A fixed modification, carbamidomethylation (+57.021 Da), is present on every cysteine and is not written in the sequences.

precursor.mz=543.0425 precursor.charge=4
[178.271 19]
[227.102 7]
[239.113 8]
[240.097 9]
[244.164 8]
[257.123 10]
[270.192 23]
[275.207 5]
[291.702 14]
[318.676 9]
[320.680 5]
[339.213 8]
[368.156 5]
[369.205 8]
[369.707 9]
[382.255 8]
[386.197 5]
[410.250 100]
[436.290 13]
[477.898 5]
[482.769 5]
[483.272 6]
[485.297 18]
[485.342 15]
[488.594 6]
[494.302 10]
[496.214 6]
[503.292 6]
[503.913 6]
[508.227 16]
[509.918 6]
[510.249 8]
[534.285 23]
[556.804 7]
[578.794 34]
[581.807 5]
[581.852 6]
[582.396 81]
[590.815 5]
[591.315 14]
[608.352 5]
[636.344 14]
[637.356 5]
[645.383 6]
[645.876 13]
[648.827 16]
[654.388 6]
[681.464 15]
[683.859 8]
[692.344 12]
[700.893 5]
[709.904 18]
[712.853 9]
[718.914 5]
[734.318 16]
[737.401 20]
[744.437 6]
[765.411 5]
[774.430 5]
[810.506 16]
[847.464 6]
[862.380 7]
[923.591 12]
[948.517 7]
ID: RLS(ph)APEQQQQLEVPPLKK
Confidence in the match: firm, 99%
Modifications: phosphorylation on S3 | Calculated monoisotopic mass: 2168.1355 Da | Precursor error: +2.5 ppm | Share of listed intensity explained: 54% | Residues whose order the peaks leave open: R1-L2, S3-A4, P5-E6, P15-L16
Peak labels: b4-H3PO4 at 410.250 | y5 at 582.396 | b2 at 270.192 | y12-NH3^2 at 709.904 | y7 at 810.506 | b4 at 508.227 | b6 at 734.318 | y4 at 485.342 | y6 at 681.464 | b6-H3PO4 at 636.344 | y5^2 at 291.702 | y11-NH3^2 at 645.876 | internal PPLK at 436.290 | y8 at 923.591 | internal QQ at 257.123 | b6-H3PO4^2 at 318.676 | b3-H3PO4 at 339.213 | internal PE at 227.102 | b7 at 862.380 | y11^2 at 654.388 | y11-H2O^2 at 645.383 | y13-NH3^2 at 774.430 | y2 at 275.207 | b6-H3PO4 isotope at 637.356

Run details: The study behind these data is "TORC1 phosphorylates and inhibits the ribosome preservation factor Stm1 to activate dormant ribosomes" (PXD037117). The study's record names Saccharomyces cerevisiae and Homo sapiens. Recorded for this sample: extract: phosphopeptides (Fe(III)-IMAC enrichment). Source instrument: Orbitrap Fusion Lumos.